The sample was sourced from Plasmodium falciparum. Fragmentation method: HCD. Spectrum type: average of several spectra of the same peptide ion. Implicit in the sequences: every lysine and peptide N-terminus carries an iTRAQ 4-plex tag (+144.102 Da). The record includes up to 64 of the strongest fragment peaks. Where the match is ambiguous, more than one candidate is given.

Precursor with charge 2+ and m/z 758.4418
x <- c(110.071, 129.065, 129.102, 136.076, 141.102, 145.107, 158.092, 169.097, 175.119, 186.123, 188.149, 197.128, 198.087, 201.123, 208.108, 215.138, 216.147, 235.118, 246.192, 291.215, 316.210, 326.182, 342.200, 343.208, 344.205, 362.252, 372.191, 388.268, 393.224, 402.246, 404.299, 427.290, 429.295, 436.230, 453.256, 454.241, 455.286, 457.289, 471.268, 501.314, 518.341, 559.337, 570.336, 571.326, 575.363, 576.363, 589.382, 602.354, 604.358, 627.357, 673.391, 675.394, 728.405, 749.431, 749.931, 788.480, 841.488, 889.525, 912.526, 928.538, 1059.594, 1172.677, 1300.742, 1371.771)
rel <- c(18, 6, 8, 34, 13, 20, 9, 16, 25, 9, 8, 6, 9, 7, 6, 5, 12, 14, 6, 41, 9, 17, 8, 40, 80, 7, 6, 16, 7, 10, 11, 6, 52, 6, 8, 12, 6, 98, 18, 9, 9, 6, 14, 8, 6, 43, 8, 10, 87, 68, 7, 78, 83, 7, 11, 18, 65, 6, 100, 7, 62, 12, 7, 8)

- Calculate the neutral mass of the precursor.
  1514.869 Da = 2 × (m/z − 1.00728).

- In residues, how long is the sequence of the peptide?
  13 residues long.

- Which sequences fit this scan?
  AQLFALTGVQPAR
Assignment confidence: almost certain

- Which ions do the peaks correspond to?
  141.102 = int PA-CO | 145.107 = whole tag | 158.092 = y1-NH3 | 169.097 = int PA | 175.119 = y1 | 188.149 = a1 | 197.128 = int LT-H2O | 215.138 = int LT | 216.147 = b1 | 316.210 = a2 | 343.208 = y3 | 344.205 = b2 | 429.295 = a3 | 453.256 = y4-H2O | 454.241 = y4-NH3 | 457.289 = b3 | 471.268 = y4 | 570.336 = y5 | 576.363 = a4 | 604.358 = b4 | 627.357 = y6 | 675.394 = b5 | 728.405 = y7 | 749.431 = precursor-H2O(2+) | 749.931 = precursor-NH3(2+) | 788.480 = b6 | 841.488 = y8 | 889.525 = b7 | 912.526 = y9 | 928.538 = b8-H2O | 1059.594 = y10 | 1172.677 = y11 | 1300.742 = y12

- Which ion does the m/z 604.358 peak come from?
  What appears at m/z 604.358 is b4, namely the first 4 residues (AQLF), charge 1+.